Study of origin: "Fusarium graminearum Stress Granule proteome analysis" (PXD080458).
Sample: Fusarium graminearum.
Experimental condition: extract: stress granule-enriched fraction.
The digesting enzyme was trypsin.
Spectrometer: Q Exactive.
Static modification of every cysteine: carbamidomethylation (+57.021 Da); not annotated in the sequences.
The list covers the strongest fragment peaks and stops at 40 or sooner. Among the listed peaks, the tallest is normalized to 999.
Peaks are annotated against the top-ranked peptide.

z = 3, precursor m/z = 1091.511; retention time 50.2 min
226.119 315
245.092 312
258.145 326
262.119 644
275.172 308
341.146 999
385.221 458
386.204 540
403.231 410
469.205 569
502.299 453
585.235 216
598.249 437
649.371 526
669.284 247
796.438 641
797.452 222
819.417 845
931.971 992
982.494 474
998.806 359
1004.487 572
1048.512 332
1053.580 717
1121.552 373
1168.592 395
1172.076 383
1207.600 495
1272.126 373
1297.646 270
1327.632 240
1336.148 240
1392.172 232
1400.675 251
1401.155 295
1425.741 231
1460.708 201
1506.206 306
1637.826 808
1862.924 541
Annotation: 275.172 y2, 403.231 y3, 502.299 y4, 649.371 y5, 796.438 y6, 1053.580 y9, 1168.592 y10, 1297.646 y11, 1425.741 y12, 1637.826 y14, 819.417 y14²⁺, 1862.924 y16, 931.971 y16²⁺, 982.494 y17²⁺, 1121.552 y19²⁺, 1172.076 y20²⁺, 1207.600 y21²⁺, 1272.126 y22²⁺, 1336.148 y23²⁺, 1400.675 y24²⁺, 1506.206 y26²⁺, 262.119 b2, 258.145 y2-NH3, 385.221 y3-H2O, 386.204 y3-NH3, 1327.632 y23-NH3²⁺, 1392.172 y24-NH3²⁺, 245.092 b2-NH3, 585.235 b5-NH3, 226.119 internal PQ, 341.146 internal PNE, 469.205 internal PNEQ, 598.249 internal PNEQE, 669.284 internal PNEQEA
Top hit: FNPNEQEATFMTPQPDKEDGTVFFVQQK
How sure: 99%
Modifications: none
Chemical formula: C146H214N36O48S
Monoisotopic mass: 3271.5132 Da
Explained intensity: 89%
Cleavages seen: 19 of 27
Source protein: GrpE protein homolog (FUG_LOCUS431663, A0A2H3FDN8)
Position in protein: 197-224
Taxon: Gibberella zeae
Neutral mass: 3271.511 Da
Stretches of unproven order: F1-N2, P3-N4, F10-M11, P13-Q14, P15-D16, G20-V22, Q27-K28